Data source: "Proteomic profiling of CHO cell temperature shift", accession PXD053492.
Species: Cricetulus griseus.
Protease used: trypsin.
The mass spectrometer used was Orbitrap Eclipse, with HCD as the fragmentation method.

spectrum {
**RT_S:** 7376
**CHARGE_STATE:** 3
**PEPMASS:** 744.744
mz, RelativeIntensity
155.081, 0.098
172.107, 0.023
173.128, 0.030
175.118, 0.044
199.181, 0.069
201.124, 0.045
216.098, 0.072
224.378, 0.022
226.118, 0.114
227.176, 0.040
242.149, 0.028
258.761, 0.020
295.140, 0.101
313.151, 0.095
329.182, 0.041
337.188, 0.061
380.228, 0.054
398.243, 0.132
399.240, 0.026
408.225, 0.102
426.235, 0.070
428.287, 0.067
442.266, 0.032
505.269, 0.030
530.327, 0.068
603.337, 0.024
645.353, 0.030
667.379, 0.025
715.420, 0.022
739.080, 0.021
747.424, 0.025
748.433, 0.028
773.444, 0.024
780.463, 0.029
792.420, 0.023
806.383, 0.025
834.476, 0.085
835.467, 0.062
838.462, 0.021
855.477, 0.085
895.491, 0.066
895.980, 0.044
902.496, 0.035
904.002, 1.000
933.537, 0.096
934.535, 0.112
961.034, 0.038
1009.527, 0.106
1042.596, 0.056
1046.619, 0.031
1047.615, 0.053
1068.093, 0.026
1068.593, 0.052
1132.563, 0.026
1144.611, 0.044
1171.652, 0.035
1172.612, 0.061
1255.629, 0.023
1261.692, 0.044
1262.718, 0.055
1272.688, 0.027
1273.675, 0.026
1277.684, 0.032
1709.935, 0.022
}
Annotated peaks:
* 175.118 = y1 +R
* 530.327 = y4 +LIE
* 645.353 = y5 +D
* 773.444 = y6 +K
* 902.496 = y7 +E
* 1144.611 = y9 +EL
* 1272.688 = y10 +Q
* 1709.935 = y14
* 855.477 = y14 2+
* 904.002 = y15 2+ +P
* 1068.093 = y19 2+
* 155.081 = b2 +PG
* 226.118 = b3 +A
* 313.151 = b4 +S
* 426.235 = b5 +L
* 399.240 = y3-H2O
* 1255.629 = y10-NH3
* 895.491 = y15-NH3 2+
* 295.140 = b4-H2O
* 408.225 = b5-H2O
* 505.269 = b6-H2O
* 715.420 = b8-H2O
* 398.243 = a5
* 739.080 = precursor-NH3 3+
* 173.128 = SL-CO internal
* 199.181 = LI-CO internal
* 201.124 = SL internal
* 216.098 = GAS internal
* 227.176 = LI internal
* 242.149 = LQ internal
* 329.182 = GASL internal
* 1068.593 = y19 2+ isotope
Potential peptides:
- PGASLPPLNLQELEKDLIER	99%
Mods: none; Formula: C99H166N26O32; Matched intensity: 65%; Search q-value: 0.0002; From protein: Pyruvate carboxylase (Pc, A0A8C2LM04); Residues: 979-998; Taxon: Cricetulus griseus